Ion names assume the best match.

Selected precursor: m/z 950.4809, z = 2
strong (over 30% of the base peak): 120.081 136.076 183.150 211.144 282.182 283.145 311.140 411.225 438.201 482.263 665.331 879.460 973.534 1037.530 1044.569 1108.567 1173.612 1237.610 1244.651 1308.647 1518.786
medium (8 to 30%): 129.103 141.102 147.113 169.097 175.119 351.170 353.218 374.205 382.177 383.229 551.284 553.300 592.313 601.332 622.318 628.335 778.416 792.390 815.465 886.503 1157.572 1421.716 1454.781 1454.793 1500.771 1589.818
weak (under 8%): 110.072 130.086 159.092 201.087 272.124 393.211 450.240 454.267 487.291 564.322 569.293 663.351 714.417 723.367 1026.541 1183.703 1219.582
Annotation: 147.113 y1 | 351.170 y3 | 438.201 y4 | 551.284 y5 | 665.331 y6 | 778.416 y7 | 879.460 y8 | 1037.530 y10 | 1108.567 y11 | 1237.610 y12 | 1308.647 y13 | 1518.786 y15 | 1589.818 y16 | 311.140 b2 | 382.177 b3 | 592.313 b5 | 663.351 b6 | 792.390 b7 | 129.103 y1-H2O | 130.086 y1-NH3 | 374.205 y4-CH4SO | 487.291 y5-CH4SO | 601.332 y6-CH4SO | 714.417 y7-CH4SO | 815.465 y8-CH4SO | 886.503 y9-CH4SO | 973.534 y10-CH4SO | 1044.569 y11-CH4SO | 1173.612 y12-CH4SO | 1244.651 y13-CH4SO | 1454.781 y15-CH4SO | 1500.771 y15-H2O | 283.145 a2 | 564.322 a5 | 141.102 int AP-CO | 169.097 int AP | 183.150 int PL-CO | 201.087 int AE | 211.144 int PL | 272.124 int AEA | 282.182 int APL | 353.218 int APLA | 411.225 int PLAE | 482.263 int PLAEA | 569.293 int PLAEAS | 120.081 Imm-F | 136.076 Imm-Y
Peptide call: FYAPLAEASATINISGM[+15.9949]K [almost certain, 99%]
Molecular formula: C85H134N20O27S
Precursor mass error: +1.3 ppm
Matched intensity: 91%
Bonds covered: 13 of 17
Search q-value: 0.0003
Organism: Trypanosoma brucei
Residues whose order the peaks leave open: F1-Y2, P4-L5, S9-A10, G16-M17

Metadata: The sample is from Trypanosoma brucei. Recorded for this sample: material: cells; time: bloodstream form. Peptides were generated by digestion with trypsin. Measurements were performed with Q Exactive as the instrument. Processing: isotope clusters collapsed and converted to charge 1; other peaks left as measured.